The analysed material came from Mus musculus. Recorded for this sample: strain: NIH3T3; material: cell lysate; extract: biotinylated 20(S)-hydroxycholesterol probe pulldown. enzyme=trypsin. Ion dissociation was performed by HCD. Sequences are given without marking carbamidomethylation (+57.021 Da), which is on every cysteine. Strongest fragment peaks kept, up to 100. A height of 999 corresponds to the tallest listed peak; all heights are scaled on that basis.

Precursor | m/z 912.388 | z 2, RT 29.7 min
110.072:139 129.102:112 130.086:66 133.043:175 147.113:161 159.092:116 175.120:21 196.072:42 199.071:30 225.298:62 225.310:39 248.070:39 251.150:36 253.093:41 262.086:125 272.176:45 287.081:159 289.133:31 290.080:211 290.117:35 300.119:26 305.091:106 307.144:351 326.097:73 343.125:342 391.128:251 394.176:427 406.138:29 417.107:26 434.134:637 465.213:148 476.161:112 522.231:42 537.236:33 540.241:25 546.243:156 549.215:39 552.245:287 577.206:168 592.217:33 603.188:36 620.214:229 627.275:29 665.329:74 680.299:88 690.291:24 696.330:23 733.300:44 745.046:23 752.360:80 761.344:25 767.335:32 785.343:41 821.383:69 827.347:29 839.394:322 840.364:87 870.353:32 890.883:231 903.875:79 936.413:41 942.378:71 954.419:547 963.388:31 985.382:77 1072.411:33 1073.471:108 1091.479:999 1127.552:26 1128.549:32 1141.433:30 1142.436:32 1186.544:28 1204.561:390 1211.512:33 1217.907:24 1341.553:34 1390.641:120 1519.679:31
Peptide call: (+43.01)-TCEWIHDSSLSASCK
Reliability: fairly high, 90%
Modified residues: carbamylation on the N-terminus; Formula: C74H114N22O28S2; Calculated mass: 1822.7614 Da; Matched intensity: 78%; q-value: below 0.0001; Protein match: Prosaposin (Psap, Q61207); Protein positions: 93-107; Protein's organism: Mus musculus; Precursor neutral mass: 1822.761 Da; Residues whose order the peaks leave open: none
Peaks accounted for:
y1	147.11
y2	307.14
y3	394.18
y4	465.21
y5	552.25
y6	665.33
y7	752.36
y8	839.39
y9	954.42
y10	1091.48
y10^2+	546.24
y11	1204.56
y12	1390.64
y13	1519.68
y14^2+	840.36
b2	305.09
b3	434.13
b4	620.21
b5	733.30
b6	870.35
b7	985.38
b8	1072.41
y1-H2O	129.10
y1-NH3	130.09
y2-H2O	289.13
y2-NH3	290.12
y8-H2O	821.38
y9-H2O	936.41
y10-H2O	1073.47
y10-H2O^2+	537.24
y11-H2O	1186.54
b2-H2O	287.08
b9-H2O	1141.43
b11-H2O	1341.55
a3	406.14
a4	592.22
precursor-NH3^2+	903.88
SC internal	248.07
IH internal	251.15
HD internal	253.09
CE-CO internal	262.09
CE internal	290.08
CEW internal	476.16
imm. H	110.07
imm. C(cam)	133.04
imm. W	159.09
b9-H2O M+1	1142.44